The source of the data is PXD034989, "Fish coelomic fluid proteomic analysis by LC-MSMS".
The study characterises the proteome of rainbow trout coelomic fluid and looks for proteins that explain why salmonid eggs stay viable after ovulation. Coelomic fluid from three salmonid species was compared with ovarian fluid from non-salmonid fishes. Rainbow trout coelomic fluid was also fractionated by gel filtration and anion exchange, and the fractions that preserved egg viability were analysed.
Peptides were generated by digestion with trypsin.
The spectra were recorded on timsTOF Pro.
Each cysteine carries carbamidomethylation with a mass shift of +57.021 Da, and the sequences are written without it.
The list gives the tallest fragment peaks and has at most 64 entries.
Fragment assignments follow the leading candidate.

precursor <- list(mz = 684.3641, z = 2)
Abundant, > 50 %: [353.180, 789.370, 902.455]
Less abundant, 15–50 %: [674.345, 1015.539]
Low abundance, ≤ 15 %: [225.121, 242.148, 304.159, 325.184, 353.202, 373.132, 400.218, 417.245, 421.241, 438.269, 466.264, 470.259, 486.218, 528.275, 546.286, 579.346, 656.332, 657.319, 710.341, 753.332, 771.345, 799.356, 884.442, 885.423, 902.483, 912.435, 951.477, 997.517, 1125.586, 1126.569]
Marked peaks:
ion	m/z
y(2) +ER	304.159
y(3) +L	417.245
y(4) +E	546.286
y(5) +Q	674.345
y(6) +D	789.370
y(7) +L	902.455
y(8) +I	1015.539
b(2) +(pyro)-QI	225.121
b(3) +Q	353.180
b(4) +I	466.264
b(5) +L	579.346
b(8) +DQE	951.477
y(3)-NH3	400.218
y(4)-H2O	528.275
y(5)-H2O	656.332
y(5)-NH3	657.319
y(7)-H2O	884.442
y(7)-NH3	885.423
y(9)-H2O	1125.586
y(9)-NH3	1126.569
a(3)	325.184
a(4)	438.269
int IQ	242.148
int DQE	373.132
int QILD	470.259
int LDQE	486.218
Peptide call: (pyro)-QIQILDQELER, probability 0.99
Modified residues: cyclisation to pyroglutamate on the N-terminus | Molecular formula: C59H98N16O21 | Calculated mass: 1366.7092 Da | Error: +3.2 ppm | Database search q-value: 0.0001 | Neutral mass: 1366.714 Da